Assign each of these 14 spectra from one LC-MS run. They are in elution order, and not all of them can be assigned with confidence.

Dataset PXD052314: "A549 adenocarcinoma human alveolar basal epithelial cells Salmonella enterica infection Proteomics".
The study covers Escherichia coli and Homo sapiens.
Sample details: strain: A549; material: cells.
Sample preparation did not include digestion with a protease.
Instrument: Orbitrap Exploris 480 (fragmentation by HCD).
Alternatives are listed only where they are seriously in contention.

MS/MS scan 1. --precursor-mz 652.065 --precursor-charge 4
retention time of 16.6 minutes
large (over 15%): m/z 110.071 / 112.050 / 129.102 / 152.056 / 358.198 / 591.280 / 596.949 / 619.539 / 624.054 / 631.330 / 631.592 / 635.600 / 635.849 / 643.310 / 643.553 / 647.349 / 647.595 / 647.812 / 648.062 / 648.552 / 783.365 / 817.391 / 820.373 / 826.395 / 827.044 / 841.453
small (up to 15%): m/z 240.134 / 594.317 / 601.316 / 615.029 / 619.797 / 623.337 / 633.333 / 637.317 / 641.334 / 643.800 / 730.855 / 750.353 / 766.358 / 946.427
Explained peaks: 358.198 -> y3 +PEI, 601.316 -> y5 +DK, 817.391 -> y7 +SE, 946.427 -> y8 +E, 730.855 -> y12²⁺, 783.365 -> y19³⁺, 826.395 -> y20³⁺ +E, 637.317 -> b10²⁺, 766.358 -> b12²⁺ +EE, 596.949 -> b14³⁺ +KE, 240.134 -> b2-H2O, 647.812 -> p-NH3⁴⁺, 648.062 -> p-NH3⁴⁺ isotope
Rank 1: KEDKEEEKEKEEKESEDKPEI
Chance of being right: 90%
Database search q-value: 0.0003
From protein: Heat shock protein HSP 90-alpha (HSP90AA1, P07900)

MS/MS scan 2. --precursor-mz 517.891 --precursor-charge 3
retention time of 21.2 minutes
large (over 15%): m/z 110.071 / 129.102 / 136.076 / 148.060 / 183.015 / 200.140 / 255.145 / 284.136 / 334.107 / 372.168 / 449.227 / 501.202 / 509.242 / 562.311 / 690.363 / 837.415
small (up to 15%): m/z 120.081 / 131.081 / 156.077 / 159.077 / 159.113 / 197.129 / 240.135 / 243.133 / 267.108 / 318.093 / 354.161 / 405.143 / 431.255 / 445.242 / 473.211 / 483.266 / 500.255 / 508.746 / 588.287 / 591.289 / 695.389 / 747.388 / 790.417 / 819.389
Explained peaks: 255.145 -> y2 +HV, 449.227 -> y4 +GH, 562.311 -> y5 +L, 690.363 -> y7 +GA, 747.388 -> y8 +G, 110.071 -> H immonium
Rank 1: QM[Oxidation]QGGDGDGGALGHHV
Chance of being right: 90%
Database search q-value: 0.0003
From protein: Septin-2 (SEPTIN2, Q15019)

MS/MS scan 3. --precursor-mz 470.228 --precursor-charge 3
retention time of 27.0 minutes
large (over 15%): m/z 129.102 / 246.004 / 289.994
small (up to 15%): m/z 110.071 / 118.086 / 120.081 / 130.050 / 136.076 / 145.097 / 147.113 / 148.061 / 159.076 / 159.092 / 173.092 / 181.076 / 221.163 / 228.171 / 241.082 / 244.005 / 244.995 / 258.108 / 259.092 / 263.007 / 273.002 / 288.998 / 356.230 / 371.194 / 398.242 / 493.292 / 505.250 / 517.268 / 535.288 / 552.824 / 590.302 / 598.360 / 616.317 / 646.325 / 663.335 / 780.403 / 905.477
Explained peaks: 147.113 -> y1 +K, 505.250 -> y7²⁺, 590.302 -> y9²⁺ +GL, 129.102 -> y1-H2O, 110.071 -> H immonium, 136.076 -> Y immonium, 159.092 -> W immonium
Rank 1: NDGLWHM[Oxidation]KTYK
Chance of being right: 90%
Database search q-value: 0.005

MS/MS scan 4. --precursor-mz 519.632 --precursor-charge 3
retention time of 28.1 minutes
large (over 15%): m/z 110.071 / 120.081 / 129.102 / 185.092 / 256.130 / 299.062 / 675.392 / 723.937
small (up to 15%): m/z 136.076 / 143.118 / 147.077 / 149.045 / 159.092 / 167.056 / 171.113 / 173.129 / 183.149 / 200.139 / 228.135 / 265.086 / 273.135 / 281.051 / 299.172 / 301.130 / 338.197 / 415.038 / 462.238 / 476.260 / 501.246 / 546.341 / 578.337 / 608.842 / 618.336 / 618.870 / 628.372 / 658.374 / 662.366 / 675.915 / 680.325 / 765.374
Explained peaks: 578.337 -> y5, 675.392 -> y6 +P, 338.197 -> y6²⁺, 608.842 -> y11²⁺, 658.374 -> y12²⁺ +V, 171.113 -> b3²⁺ +[Acetyl]-AKV
Rank 1: [Acetyl]-AKVAKDLNPGVKKM[Oxidation]
Chance of being right: 90%
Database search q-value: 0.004
From protein: LIM and cysteine-rich domains protein 1 (LMCD1, Q9NZU5)

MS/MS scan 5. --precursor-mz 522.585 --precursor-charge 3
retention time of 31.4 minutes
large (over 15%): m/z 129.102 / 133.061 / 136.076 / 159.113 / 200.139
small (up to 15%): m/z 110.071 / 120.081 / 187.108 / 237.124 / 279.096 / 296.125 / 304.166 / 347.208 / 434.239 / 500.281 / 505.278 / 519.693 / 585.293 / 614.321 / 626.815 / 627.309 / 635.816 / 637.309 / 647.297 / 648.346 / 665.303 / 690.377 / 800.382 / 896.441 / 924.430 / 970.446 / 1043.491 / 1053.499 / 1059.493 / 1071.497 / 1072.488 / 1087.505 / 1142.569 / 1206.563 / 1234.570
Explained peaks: 133.061 -> y1 +N, 296.125 -> y2 +Y, 200.139 -> b2 +AK, 347.208 -> b3 +F, 434.239 -> b4 +S, 505.278 -> b5 +A, 585.293 -> b10²⁺, 635.816 -> b11²⁺ +T, 279.096 -> y2-NH3, 626.815 -> b11-H2O²⁺, 627.309 -> b11-NH3²⁺, 120.081 -> F immonium, 136.076 -> Y immonium
Rank 1: AKFSATPRYM[Oxidation]TYN
Chance of being right: 99%
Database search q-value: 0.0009
From protein: 26S proteasome regulatory subunit 7 (PSMC2, P35998)

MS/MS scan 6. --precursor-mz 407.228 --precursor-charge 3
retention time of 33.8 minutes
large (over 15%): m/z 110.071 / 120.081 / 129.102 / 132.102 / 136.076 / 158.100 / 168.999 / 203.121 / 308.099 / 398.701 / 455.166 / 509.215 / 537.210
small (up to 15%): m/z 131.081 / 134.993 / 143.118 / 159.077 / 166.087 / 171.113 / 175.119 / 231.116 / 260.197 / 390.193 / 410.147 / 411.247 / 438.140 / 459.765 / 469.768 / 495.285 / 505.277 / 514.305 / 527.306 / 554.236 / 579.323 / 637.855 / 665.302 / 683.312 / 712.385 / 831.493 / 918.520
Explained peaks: 132.102 -> y1 +L, 260.197 -> y2 +K, 831.493 -> y8, 918.520 -> y9 +S, 459.765 -> y9²⁺, 495.285 -> y10²⁺ +A, 231.116 -> b2 +MV, 203.121 -> a2
Rank 1: MVASGSELGKKL
Chance of being right: 90%
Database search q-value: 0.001
From protein: Adenylate kinase 2, mitochondrial (AK2, P54819)

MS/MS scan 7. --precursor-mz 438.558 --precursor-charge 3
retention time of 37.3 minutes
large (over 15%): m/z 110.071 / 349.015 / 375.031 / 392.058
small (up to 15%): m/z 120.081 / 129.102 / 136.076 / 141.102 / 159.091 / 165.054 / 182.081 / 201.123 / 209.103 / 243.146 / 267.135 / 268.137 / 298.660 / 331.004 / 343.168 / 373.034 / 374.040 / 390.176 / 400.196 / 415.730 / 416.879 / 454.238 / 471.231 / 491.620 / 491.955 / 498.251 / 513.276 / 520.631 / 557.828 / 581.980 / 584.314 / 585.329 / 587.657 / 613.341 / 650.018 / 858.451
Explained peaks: 454.238 -> y4, 584.314 -> b5, 110.071 -> H immonium, 120.081 -> F immonium
Rank 1: LRQADFEAHNI
Chance of being right: 60%

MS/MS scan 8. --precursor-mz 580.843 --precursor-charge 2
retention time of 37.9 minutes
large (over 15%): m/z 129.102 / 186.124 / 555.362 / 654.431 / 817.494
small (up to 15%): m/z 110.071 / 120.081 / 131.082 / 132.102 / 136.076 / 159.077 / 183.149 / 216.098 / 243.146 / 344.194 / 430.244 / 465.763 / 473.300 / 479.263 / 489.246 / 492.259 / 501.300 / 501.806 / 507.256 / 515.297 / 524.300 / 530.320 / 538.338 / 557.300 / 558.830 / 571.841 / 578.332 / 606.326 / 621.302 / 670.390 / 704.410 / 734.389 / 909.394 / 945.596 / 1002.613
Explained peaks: 132.102 -> y1 +L, 555.362 -> y5, 654.431 -> y6 +V, 817.494 -> y7 +Y, 945.596 -> y8 +K, 473.300 -> y8²⁺, 1002.613 -> y9 +G, 501.806 -> y9²⁺, 530.320 -> y10²⁺ +G, 159.077 -> b2 +TG, 216.098 -> b3 +G, 344.194 -> b4 +K, 507.256 -> b5 +Y, 606.326 -> b6 +V, 430.244 -> b8²⁺ +PR, 465.763 -> b9²⁺ +A, 515.297 -> b10²⁺ +V, 538.338 -> y5-NH3, 489.246 -> b5-H2O, 131.082 -> a2, 479.263 -> a5, 578.332 -> a6, 571.841 -> p-H2O²⁺, 186.124 -> int GK, 243.146 -> int GGK, 136.076 -> Y immonium
Rank 1: TGGKYVPRAVL
Chance of being right: 99%
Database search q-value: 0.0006
From protein: Tubulin beta-4B chain (TUBB4B, P68371)
Probable second peptide in the scan: SGETAKGDYPLEAVRM[Oxidation]/3 at m/z 580.61, with 492.259 -> y4, 621.302 -> y5, 734.389 -> y6, 909.394 -> b9

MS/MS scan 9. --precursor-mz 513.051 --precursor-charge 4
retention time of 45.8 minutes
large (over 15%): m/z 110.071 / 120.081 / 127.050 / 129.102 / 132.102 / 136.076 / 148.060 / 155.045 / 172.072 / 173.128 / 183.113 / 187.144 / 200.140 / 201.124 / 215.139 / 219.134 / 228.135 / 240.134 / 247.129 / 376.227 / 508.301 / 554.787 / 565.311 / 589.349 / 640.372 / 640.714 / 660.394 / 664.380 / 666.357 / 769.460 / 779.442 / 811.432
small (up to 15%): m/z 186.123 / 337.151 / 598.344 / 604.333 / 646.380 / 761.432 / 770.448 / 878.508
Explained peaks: 132.102 -> y1 +L, 219.134 -> y2 +S, 598.344 -> y11²⁺, 769.460 -> y14²⁺ +TKI, 172.072 -> b2 +GN, 201.124 -> y2-H2O, 155.045 -> b2-NH3, 110.071 -> H immonium
Rank 1: GNLNITKIHKNADGKIISL
Chance of being right: 90%
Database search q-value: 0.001
From protein: Bifunctional glutamate/proline--tRNA ligase (EPRS1, P07814)

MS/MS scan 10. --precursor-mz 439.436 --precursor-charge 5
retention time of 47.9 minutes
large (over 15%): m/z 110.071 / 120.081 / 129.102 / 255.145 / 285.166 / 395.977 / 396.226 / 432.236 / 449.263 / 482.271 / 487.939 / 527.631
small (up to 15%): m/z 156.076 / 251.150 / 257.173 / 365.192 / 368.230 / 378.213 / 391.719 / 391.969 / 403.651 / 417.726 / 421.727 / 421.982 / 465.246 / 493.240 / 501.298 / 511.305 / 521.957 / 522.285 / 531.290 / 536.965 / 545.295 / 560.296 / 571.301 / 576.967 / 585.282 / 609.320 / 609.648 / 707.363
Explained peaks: 255.145 -> y2 +HV, 368.230 -> y3 +I, 482.271 -> y4 +N, 585.282 -> y5 +C, 545.295 -> y13³⁺, 285.166 -> b2 +RQ, 432.236 -> b3 +F, 560.296 -> b4 +Q, 707.363 -> b5 +F, 487.939 -> b11³⁺, 536.965 -> b12³⁺ +F, 571.301 -> b13³⁺ +C, 609.320 -> b14³⁺ +N, 465.246 -> y4-NH3, 257.173 -> a2, 251.150 -> int IH, 365.192 -> int NIH, 110.071 -> H immonium, 120.081 -> F immonium, 609.648 -> b14³⁺ isotope
Rank 1: RQFQFKVKRENFCNIHV
Chance of being right: 99%
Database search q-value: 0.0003
From protein: CTP synthase 1 (CTPS1, P17812)

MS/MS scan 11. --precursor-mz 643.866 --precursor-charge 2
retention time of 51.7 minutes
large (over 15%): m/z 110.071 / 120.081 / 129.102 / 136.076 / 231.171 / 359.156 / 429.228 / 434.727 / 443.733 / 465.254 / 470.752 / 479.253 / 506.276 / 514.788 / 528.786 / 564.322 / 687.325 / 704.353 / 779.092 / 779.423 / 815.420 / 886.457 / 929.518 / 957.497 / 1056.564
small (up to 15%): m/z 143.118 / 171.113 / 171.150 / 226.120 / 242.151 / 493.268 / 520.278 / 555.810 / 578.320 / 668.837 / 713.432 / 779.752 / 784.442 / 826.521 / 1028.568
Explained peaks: 231.171 -> y2 +VL, 429.228 -> b3 +[Acetyl]-MVR, 687.325 -> b6 +SGN, 815.420 -> b7 +K, 886.457 -> b8 +A, 443.733 -> b8²⁺, 957.497 -> b9 +A, 479.253 -> b9²⁺, 1056.564 -> b10 +V, 528.786 -> b10²⁺, 578.320 -> b11²⁺ +V, 434.727 -> b8-H2O²⁺, 520.278 -> b10-NH3²⁺, 1028.568 -> a10, 242.151 -> int AAV
Rank 1: [Acetyl]-MVRSGNKAAVVL
Chance of being right: 99%
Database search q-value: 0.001
From protein: X-ray repair cross-complementing protein 5 (XRCC5, P13010)

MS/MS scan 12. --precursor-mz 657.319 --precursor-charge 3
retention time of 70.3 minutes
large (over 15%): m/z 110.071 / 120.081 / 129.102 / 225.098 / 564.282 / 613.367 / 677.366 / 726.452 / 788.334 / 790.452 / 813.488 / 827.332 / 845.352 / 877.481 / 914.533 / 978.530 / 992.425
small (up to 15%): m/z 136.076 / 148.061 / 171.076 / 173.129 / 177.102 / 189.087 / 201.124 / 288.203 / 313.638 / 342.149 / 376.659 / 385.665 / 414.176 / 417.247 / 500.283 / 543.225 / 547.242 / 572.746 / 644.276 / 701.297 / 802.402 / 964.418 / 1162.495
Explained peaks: 288.203 -> y2 +RL, 417.247 -> y3 +E, 564.282 -> y4 +M[Oxidation], 677.366 -> y5 +L, 790.452 -> y6 +L, 877.481 -> y7 +S, 978.530 -> y8 +T, 225.098 -> b2 +HS, 543.225 -> b6, 644.276 -> b7 +T, 701.297 -> b8 +G, 788.334 -> b9 +S, 845.352 -> b10 +G, 992.425 -> b11 +F, 547.242 -> b12²⁺ +T, 500.283 -> y4-CH4SO, 613.367 -> y5-CH4SO, 726.452 -> y6-CH4SO, 813.488 -> y7-CH4SO, 914.533 -> y8-CH4SO, 313.638 -> b7-H2O²⁺, 342.149 -> b8-H2O²⁺, 385.665 -> b9-H2O²⁺, 414.176 -> b10-H2O²⁺, 1162.495 -> b13-H2O, 171.076 -> int TS-H2O, 173.129 -> int SL-CO, 189.087 -> int TS, 201.124 -> int SL, 110.071 -> H immonium, 120.081 -> F immonium
Rank 1: HSFGGGTGSGFTSLLM[Oxidation]ERL
Chance of being right: 99%
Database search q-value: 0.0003

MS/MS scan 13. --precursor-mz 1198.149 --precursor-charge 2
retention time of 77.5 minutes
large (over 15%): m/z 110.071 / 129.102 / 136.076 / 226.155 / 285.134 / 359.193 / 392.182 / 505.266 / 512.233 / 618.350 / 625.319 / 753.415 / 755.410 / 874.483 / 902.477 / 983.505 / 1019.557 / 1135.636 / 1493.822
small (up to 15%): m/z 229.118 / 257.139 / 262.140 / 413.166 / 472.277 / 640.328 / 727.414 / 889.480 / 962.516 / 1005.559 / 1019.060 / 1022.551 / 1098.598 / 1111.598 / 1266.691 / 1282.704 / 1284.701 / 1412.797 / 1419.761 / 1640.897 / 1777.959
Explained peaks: 262.140 -> y2 +KD, 359.193 -> y3 +P, 472.277 -> y4 +I, 983.505 -> y9, 1111.598 -> y10 +K, 1493.822 -> y14, 1640.897 -> y15 +F, 1777.959 -> y16 +H, 889.480 -> y16²⁺, 229.118 -> b2 +DL, 392.182 -> b3 +Y, 505.266 -> b4 +L, 618.350 -> b5 +I, 755.410 -> b6 +H, 902.477 -> b7 +F, 1098.598 -> b9 +PV, 1284.701 -> b11 +SV, 1412.797 -> b12 +K, 962.516 -> b17²⁺, 1019.060 -> b18²⁺ +I, 1266.691 -> b11-H2O, 727.414 -> a6, 874.483 -> a7, 226.155 -> int KP, 257.139 -> int HF-CO, 285.134 -> int HF, 413.166 -> int PGEE, 512.233 -> int PGEEV, 625.319 -> int PGEEVI, 110.071 -> H immonium, 136.076 -> Y immonium, 1019.557 -> b18²⁺ isotope
Rank 1: DLYLIHFPVSVKPGEEVIPKD
Chance of being right: 99%
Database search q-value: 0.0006

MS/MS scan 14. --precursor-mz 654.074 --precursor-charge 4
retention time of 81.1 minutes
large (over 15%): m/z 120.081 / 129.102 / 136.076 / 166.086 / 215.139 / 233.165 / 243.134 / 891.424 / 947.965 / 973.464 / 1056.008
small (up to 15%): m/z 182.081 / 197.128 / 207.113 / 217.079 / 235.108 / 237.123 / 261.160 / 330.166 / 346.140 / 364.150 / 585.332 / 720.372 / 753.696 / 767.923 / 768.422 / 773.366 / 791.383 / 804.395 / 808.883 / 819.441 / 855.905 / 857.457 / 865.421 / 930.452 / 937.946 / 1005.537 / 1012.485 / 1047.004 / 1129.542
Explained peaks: 166.086 -> y1 +F, 237.123 -> y2 +A, 804.395 -> y6, 791.383 -> y12²⁺, 855.905 -> y13²⁺ +E, 891.424 -> y14²⁺ +A, 947.965 -> y15²⁺ +L, 1012.485 -> y16²⁺ +E, 1056.008 -> y17²⁺ +S, 1129.542 -> y18²⁺ +F, 243.134 -> b2 +LE, 1047.004 -> y17-H2O²⁺, 215.139 -> a2, 207.113 -> int FS-CO, 233.165 -> int LF-CO, 235.108 -> int FS, 261.160 -> int LF, 330.166 -> int SEL, 346.140 -> int FSE-H2O, 364.150 -> int FSE, 120.081 -> F immonium, 136.076 -> Y immonium
Rank 1: LELFSELAEDKENYKKFYEAF
Chance of being right: 99%
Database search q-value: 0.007
From protein: Heat shock protein HSP 90-beta (HSP90AB1, P08238)